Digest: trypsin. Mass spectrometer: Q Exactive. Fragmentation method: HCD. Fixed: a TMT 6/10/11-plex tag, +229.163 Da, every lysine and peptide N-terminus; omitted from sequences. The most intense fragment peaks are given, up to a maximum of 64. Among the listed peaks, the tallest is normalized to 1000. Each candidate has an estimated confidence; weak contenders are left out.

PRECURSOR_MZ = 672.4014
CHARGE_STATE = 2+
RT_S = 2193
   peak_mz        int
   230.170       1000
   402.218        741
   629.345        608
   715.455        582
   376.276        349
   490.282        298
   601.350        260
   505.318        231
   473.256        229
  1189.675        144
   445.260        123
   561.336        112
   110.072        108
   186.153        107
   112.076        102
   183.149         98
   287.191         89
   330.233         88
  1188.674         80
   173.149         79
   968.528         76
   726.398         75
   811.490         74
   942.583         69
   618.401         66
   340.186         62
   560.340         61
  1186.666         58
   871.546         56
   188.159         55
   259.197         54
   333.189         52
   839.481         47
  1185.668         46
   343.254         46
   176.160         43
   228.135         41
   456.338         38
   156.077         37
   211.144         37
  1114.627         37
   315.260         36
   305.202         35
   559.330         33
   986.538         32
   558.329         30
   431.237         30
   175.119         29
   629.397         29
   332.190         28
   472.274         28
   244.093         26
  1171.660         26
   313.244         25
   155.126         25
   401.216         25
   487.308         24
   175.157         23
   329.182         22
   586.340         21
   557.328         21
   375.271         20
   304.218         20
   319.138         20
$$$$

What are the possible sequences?
DGLNPLEK (prob. 0.90); GDLNPLEK (prob. 0.05)

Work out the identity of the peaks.
ion	m/z
int(PL-28)	183.149
int(PL)	211.144
int(LN)	228.135
cleaved tag	230.170
int(PLE)	340.186
y1	376.276
b2	402.218
a3	487.308
y2	505.318
a4	601.350
y3	618.401
b4	629.345
y4	715.455
b5	726.398
y5-18	811.490
b6	839.481
y6	942.583
b7	968.528

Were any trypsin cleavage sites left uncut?
Zero.

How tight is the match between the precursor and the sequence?
Since the calculated m/z is 672.4004, the error works out to +1.5 ppm.

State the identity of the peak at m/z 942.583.
You are looking at y6 at m/z 942.583, which corresponds to the last 6 residues (LNPLEK), charge 1+.